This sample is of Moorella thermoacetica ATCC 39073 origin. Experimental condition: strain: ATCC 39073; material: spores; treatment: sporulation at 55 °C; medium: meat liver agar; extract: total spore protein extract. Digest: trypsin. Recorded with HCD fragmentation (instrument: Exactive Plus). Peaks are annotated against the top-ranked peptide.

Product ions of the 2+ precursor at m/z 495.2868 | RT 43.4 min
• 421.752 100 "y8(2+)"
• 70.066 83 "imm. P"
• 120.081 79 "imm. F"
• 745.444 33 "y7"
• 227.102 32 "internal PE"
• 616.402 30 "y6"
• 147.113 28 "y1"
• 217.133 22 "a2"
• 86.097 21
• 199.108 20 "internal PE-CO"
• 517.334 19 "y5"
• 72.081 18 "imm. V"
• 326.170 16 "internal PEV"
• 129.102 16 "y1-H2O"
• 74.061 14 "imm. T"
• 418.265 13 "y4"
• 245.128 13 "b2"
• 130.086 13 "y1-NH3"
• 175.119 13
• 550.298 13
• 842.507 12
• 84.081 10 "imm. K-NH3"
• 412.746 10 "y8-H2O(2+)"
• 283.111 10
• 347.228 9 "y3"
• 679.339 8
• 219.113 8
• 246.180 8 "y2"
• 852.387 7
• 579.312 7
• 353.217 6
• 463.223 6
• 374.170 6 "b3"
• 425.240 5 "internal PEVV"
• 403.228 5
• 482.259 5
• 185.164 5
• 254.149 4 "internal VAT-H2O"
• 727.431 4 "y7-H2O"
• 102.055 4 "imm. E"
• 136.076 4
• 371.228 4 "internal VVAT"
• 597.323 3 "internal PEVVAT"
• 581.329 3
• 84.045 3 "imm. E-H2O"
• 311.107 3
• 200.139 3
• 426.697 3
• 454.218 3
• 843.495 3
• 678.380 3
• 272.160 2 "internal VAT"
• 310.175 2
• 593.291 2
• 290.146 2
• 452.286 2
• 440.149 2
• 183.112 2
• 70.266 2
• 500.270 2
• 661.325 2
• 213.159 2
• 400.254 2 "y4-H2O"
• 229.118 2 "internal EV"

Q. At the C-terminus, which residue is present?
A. Lysine (K)

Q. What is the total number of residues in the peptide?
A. It has 9 residues.

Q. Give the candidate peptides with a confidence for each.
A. FPEVVATVK
Reliability: 99%
Probable co-eluting peptide: M[Oxidation]YEFLDR, 2+, precursor 495.22. Ions: y1 175.119; y2 290.146; b2 311.107; y3 403.228; b3 440.149; y4 550.298; y5 679.339